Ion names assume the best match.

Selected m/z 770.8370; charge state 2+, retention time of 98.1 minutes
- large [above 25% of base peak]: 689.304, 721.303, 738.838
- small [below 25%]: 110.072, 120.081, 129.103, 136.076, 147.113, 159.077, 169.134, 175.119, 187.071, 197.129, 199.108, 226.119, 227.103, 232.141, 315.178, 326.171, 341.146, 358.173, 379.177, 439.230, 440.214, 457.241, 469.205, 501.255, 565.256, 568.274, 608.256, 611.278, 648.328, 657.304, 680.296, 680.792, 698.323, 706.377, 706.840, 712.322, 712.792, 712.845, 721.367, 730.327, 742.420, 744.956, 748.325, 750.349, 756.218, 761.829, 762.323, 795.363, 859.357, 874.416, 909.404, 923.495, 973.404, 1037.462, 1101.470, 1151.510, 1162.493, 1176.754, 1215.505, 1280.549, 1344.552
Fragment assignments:
- 175.12: y1 +R
- 232.14: y2 +G
- 379.18: y3 +M[Oxidation]
- 565.26: y4 +W
- 712.32: y5 +F
- 859.36: y6 +M[Oxidation]
- 973.40: y7 +N
- 1101.47: y8 +Q
- 1215.51: y9 +N
- 608.26: y9^2
- 1344.55: y10 +E
- 721.30: y11^2 +P
- 197.13: b2 +VP
- 326.17: b3 +E
- 440.21: b4 +N
- 568.27: b5 +Q
- 1162.49: b9
- 315.18: y3-CH4SO
- 501.26: y4-CH4SO
- 648.33: y5-CH4SO
- 795.36: y6-CH4SO
- 909.40: y7-CH4SO
- 1037.46: y8-CH4SO
- 1151.51: y9-CH4SO
- 1280.55: y10-CH4SO
- 689.30: y11-CH4SO^2
- 712.79: y11-NH3^2
- 169.13: a2
- 738.84: prec-CH4SO^2
- 761.83: prec-H2O^2
- 762.32: prec-NH3^2
- 199.11: internal PE-CO
- 227.10: internal PE
- 341.15: internal PEN
- 469.21: internal PENQ
- 120.08: imm. F
ID: VPENQNM[Oxidation]FWM[Oxidation]GR (confident)
Mods: oxidation on M7 and oxidation on M10
Calculated mass: 1539.6599 Da
Precursor error: -0.3 ppm
Backbone bonds with an ion: 11 of 11
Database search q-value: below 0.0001
Organism: Drosophila melanogaster

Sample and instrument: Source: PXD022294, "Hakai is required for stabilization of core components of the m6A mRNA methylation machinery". Sample: Drosophila melanogaster. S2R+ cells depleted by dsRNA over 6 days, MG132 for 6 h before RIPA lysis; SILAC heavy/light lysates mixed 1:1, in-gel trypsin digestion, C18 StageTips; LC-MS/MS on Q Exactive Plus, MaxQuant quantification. The sample: strain: S2R+; material: cells; genotype: control knockdown (lacZ dsRNA). For digestion, trypsin was used. Which instrument and fragmentation? Q Exactive Plus and HCD.